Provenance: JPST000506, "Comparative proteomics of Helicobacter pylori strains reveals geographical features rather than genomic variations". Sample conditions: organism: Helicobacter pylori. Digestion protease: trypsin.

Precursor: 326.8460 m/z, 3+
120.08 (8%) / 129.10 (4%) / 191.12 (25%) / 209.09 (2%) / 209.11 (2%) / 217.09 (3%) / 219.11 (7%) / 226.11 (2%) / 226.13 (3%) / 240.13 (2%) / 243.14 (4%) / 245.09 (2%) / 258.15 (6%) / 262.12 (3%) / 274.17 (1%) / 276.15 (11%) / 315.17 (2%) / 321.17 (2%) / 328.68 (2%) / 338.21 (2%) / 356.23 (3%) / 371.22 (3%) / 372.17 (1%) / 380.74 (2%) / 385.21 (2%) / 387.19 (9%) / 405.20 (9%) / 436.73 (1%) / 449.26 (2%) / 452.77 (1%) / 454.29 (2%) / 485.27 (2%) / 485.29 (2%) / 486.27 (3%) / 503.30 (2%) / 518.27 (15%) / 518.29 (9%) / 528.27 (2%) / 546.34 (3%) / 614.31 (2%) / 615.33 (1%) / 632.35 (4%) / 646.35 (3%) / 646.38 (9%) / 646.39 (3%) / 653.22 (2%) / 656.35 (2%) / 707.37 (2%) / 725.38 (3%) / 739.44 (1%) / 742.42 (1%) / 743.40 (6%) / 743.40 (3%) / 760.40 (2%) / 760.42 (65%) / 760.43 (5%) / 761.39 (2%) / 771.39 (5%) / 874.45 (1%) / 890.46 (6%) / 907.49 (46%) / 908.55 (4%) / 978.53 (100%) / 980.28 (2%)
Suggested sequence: AFNKIEEK
Match confidence: 0.99
Chemical formula: C44H71N11O14 | Calculated mass: 977.5182 Da | Intensity explained: 76% | Order not shown by the fragments: E7-K8
Peak annotations: y2 at 276.15; y3 at 405.20; y4 at 518.27; y5 at 646.38; y6 at 760.42; y7 at 907.49; b2 at 219.11; y1-H2O at 129.10; y2-H2O at 258.15; y3-H2O at 387.19; y5-NH3++ at 315.17; y6-H2O at 742.42; y6-NH3 at 743.40; y7-NH3 at 890.46; a2 at 191.12; p-NH3+++ at 321.17; p at 978.53; internal FN at 262.12; internal IEE at 372.17; internal NKIE at 485.27; imm. F at 120.08